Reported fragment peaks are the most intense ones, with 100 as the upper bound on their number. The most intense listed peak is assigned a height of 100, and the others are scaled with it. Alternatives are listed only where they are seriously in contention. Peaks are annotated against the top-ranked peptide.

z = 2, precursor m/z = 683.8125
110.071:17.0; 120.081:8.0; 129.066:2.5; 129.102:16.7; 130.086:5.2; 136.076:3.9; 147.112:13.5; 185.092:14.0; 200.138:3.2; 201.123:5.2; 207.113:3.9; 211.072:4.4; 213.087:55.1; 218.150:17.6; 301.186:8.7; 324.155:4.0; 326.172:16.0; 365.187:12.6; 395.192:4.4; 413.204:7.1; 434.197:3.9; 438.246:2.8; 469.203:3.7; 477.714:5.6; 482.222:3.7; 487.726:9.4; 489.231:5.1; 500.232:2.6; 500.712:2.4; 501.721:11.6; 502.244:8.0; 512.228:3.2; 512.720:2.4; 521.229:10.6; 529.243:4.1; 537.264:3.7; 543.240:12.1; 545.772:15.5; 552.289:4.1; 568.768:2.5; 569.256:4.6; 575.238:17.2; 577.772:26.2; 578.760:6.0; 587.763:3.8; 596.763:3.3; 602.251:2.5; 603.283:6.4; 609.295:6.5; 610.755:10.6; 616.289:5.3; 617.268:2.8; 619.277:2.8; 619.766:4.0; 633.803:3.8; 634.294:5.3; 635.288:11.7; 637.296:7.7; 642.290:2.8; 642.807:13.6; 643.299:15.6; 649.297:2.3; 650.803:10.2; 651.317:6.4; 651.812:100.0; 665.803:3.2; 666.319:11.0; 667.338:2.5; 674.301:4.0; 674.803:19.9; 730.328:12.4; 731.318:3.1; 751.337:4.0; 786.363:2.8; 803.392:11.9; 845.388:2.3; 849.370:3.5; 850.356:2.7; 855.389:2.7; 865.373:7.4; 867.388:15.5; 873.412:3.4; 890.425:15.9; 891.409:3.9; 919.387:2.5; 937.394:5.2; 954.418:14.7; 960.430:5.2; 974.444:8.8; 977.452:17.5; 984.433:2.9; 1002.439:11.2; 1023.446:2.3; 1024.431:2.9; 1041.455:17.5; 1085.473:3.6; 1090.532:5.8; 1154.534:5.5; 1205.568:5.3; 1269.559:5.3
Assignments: [(110.071, "immonium H"), (129.102, "y1-H2O"), (130.086, "y1-NH3"), (147.112, "y1"), (185.092, "a2"), (200.138, "y2-H2O"), (201.123, "y2-NH3"), (213.087, "b2"), (218.150, "y2"), (301.186, "y3-CH4SO"), (326.172, "b3"), (365.187, "y3"), (395.192, "b4-H2O"), (413.204, "b4"), (434.197, "y7++"), (438.246, "y4-CH4SO"), (469.203, "y8-NH3++"), (477.714, "y8++"), (482.222, "b5-H2O"), (489.231, "y9-CH4SO++"), (500.232, "b5"), (501.721, "b9++"), (502.244, "y4"), (512.228, "y9-H2O++"), (512.720, "y9-NH3++"), (521.229, "y9++"), (545.772, "y10-CH4SO++"), (552.289, "y5-CH4SO"), (568.768, "y10-H2O++"), (569.256, "y10-NH3++"), (575.238, "b10++"), (577.772, "y10++"), (602.251, "b11-NH3++"), (603.283, "y11-CH4SO++"), (609.295, "a6"), (610.755, "b11++"), (616.289, "y5"), (619.277, "b6-H2O"), (635.288, "y11++"), (637.296, "b6"), (651.812, "p-CH4SO++"), (674.803, "p-H2O++"), (730.328, "y6"), (751.337, "b7"), (803.392, "y7-CH4SO"), (850.356, "y7-NH3"), (865.373, "b8"), (867.388, "y7"), (890.425, "y8-CH4SO"), (937.394, "y8-NH3"), (954.418, "y8"), (974.444, "a9"), (977.452, "y9-CH4SO"), (984.433, "b9-H2O"), (1002.439, "b9"), (1023.446, "y9-H2O"), (1024.431, "y9-NH3"), (1041.455, "y9"), (1085.473, "b10-CH4SO"), (1090.532, "y10-CH4SO"), (1154.534, "y10"), (1205.568, "y11-CH4SO"), (1269.559, "y11")]
Peptide candidates:
1. PDLSSHNNHM[+15.9949]AK, probability 0.99
Mods: oxidation on M10
Calculated monoisotopic mass: 1365.6095 Da
Error: +0.7 ppm
Share of listed intensity explained: 78%

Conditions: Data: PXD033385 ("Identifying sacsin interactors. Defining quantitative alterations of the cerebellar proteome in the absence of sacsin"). Species listed for the study: Homo sapiens and Mus musculus. Sample details: strain: C57BL/6; material: cerebellum; genotype: Sacs knockout; extract: whole tissue lysate (8 M urea); method: Orbitrap Exploris 480. The sample was digested using trypsin. Dissociation method: HCD.